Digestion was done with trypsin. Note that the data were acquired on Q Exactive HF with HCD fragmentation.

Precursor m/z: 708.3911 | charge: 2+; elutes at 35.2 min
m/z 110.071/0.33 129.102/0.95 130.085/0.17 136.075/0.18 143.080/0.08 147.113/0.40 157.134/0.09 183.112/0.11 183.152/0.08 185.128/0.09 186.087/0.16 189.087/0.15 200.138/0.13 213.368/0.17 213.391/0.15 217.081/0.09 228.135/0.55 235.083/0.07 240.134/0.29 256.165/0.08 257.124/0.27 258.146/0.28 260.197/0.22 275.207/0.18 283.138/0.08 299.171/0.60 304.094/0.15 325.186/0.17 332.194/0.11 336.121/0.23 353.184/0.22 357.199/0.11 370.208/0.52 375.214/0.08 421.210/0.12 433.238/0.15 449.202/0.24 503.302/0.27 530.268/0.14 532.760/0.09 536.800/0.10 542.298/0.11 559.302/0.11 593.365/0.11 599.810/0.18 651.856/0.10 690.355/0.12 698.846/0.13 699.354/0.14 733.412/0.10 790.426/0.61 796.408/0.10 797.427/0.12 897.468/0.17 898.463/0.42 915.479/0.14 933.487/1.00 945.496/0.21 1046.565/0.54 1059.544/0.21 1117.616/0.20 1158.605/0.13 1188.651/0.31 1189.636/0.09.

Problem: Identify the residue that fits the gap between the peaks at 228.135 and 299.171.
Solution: A gap of 71.036 fits alanine (A), residue mass 71.037.

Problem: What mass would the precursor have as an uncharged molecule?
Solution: 1414.768 Da = 2 × (m/z − 1.00728).

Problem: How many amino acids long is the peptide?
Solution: It contains 13 residues.

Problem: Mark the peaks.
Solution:
- 147.113: y_1 +K
- 275.207: y_2 +K
- 733.412: y_6
- 790.426: y_7 +G
- 933.487: y_8 +E(me)
- 1046.565: y_9 +I
- 1117.616: y_10 +A
- 559.302: y_10++
- 1188.651: y_11 +A
- 651.856: y_12++ +N
- 228.135: b_2 +LN
- 299.171: b_3 +A
- 370.208: b_4 +A
- 129.102: y_1-H2O
- 130.085: y_1-NH3
- 915.479: y_8-H2O
- 353.184: b_4-NH3
- 200.138: a_2
- 143.080: internal AA
- 157.134: internal AI-CO
- 185.128: internal AI
- 186.087: internal NA
- 189.087: internal TD-CO
- 217.081: internal TD
- 240.134: internal EK-H2O
- 256.165: internal AAI
- 257.124: internal NAA
- 258.146: internal EK

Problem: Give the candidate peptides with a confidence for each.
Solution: LNAAIE(me)GTDLEKK 90%

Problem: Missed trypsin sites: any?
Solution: Number missed: 1, directly after K12.

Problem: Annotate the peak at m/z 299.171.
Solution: Ion: b_3. m/z: 299.171. Corresponds to the first 3 residues (LNA), charge 1+.

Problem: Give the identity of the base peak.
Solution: The peak at m/z 933.487 is assigned to y_8, which represents the last 8 residues (EGTDLEKK), charge 1+.